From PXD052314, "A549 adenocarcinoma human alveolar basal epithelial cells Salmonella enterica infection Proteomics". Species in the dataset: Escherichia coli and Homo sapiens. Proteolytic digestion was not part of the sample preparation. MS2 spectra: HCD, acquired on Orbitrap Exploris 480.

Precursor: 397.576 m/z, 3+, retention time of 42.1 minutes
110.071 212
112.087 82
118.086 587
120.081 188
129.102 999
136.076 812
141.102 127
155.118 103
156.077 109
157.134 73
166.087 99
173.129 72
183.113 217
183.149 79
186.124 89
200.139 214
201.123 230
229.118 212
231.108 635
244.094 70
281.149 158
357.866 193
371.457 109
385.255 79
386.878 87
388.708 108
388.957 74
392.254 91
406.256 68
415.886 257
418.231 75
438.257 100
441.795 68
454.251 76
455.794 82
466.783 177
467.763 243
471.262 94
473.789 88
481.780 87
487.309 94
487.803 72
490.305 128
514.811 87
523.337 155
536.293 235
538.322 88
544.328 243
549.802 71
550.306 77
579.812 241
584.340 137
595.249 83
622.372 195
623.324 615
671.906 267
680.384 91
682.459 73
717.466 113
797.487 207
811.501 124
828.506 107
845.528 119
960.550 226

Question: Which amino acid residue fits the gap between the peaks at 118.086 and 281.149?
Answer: The gap comes to 163.063. The residue that fits is tyrosine (Y), residue mass 163.063.

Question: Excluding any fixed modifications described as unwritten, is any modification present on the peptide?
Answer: Nope.

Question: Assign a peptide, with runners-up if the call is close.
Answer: {"LDQKVKVVYV": 0.99}

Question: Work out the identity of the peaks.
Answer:
immonium Y: 136.076
y1: 118.086
a2: 201.123
b2: 229.118
y2: 281.149
b5: 584.340
internal-KVVY: 490.305
b7: 811.501
b8^2: 455.794
b7^2: 406.256